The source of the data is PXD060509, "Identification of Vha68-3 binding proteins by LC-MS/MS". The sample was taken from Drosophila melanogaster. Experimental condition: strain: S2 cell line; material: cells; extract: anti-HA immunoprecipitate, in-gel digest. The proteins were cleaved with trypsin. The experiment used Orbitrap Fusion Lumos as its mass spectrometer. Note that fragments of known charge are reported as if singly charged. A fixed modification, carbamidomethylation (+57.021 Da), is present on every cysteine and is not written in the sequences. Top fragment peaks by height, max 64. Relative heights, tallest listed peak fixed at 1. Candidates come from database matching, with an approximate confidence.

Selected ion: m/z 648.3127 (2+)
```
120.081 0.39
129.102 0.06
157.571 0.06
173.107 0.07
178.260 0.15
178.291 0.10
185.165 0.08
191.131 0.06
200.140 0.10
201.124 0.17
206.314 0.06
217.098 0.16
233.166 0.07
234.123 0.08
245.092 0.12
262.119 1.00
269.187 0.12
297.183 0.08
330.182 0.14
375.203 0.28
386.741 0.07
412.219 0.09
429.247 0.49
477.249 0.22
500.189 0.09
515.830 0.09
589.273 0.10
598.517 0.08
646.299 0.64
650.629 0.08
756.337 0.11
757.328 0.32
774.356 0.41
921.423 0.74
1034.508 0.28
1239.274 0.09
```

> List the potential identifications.
FNLFQGCPNAK (99%)

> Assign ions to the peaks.
120.081: immonium F, 129.102: y1-H2O+, 200.140: y2-H2O+, 201.124: y2-NH3+, 234.123: a2+, 245.092: b2-NH3+, 262.119: b2+, 375.203: b3+, 412.219: y4-NH3+, 429.247: y4+, 589.273: y5+, 646.299: y6+, 757.328: y7-NH3+, 774.356: y7+, 921.423: y8+, 1034.508: y9+

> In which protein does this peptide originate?
T-complex protein 1 subunit eta (CCT7, Q9VHL2), residues 357 to 367.